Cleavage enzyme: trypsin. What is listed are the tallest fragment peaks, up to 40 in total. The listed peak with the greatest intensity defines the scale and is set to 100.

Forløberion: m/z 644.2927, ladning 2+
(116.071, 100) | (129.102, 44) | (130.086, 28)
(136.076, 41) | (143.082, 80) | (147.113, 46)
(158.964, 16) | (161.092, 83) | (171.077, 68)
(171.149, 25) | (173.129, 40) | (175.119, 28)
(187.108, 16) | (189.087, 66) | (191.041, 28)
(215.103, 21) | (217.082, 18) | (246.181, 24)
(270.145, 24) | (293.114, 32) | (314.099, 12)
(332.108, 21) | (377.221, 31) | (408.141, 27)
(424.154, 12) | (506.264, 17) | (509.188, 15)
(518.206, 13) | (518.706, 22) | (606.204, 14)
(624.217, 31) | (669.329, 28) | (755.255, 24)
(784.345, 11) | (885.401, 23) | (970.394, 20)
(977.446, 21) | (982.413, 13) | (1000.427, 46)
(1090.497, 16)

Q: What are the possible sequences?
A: STVDTDYQ(deam)MVK
How sure: very strong

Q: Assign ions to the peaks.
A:
161.092 a2
171.077 b2-H2O
189.087 b2
147.113 y1
1000.427 y8
129.102 y1-H2O
136.076 Y immonium
293.114 internal-YQ(deam)
377.221 y3
130.086 y1-NH3
669.329 y5
408.141 internal-DYQ(deam)
270.145 b3-H2O
246.181 y2
885.401 y7
332.108 internal-DTD
215.103 internal-VD
217.082 internal-DT
506.264 y4
187.108 internal-VD-CO
509.188 internal-TDYQ(deam)
982.413 y8-H2O
314.099 internal-DTD-H2O
424.154 internal-YQ(deam)M

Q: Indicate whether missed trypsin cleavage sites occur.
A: Zero.

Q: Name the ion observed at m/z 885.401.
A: The peak at m/z 885.401 is the ion y7, which here means the last 7 residues (TDYQMVK), charge 1+.